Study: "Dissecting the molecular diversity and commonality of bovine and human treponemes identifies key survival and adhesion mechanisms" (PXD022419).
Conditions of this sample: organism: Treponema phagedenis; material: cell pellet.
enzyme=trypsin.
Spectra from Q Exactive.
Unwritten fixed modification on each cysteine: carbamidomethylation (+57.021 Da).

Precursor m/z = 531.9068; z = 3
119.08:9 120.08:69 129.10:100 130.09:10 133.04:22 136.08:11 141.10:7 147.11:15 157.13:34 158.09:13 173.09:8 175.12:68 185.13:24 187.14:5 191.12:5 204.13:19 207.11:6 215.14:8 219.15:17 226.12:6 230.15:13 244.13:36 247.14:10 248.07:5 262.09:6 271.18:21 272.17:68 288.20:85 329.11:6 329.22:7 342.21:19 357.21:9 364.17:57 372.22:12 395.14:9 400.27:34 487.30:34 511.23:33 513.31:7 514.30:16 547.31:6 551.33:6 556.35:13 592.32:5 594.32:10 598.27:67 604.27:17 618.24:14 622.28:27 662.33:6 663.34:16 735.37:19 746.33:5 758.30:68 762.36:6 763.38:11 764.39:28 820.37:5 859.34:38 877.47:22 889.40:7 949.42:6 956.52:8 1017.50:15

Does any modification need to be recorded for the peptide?
No, nothing to report.

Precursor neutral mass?
The neutral mass is 1592.699 Da, from (m/z − 1.00728) × 3.

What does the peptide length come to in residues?
The peptide has 14 residues.

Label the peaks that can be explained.
- imm(F), 120.08
- y1-H2O, 129.10
- y1-NH3, 130.09
- imm(C(cam)), 133.04
- y1, 147.11
- b3-H2O++, 158.09
- y2, 204.13
- y3, 364.17
- internal CSF, 395.14
- y4, 511.23
- y5, 598.27
- b6-H2O, 604.27
- b6, 622.28
- b7, 735.37
- y6, 758.30
- y7, 859.34

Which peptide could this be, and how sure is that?
#1 FKGDSSLTCSFCGK (99%)

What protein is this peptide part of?
ATP-dependent Clp protease ATP-binding subunit ClpX (clpX, A0A0B7GR45, Treponema phagedenis), residues 4 to 17.

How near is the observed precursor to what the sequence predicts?
The computed m/z is 531.9060; the error is therefore +1.4 ppm.

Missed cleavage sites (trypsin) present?
missed=1; after K2.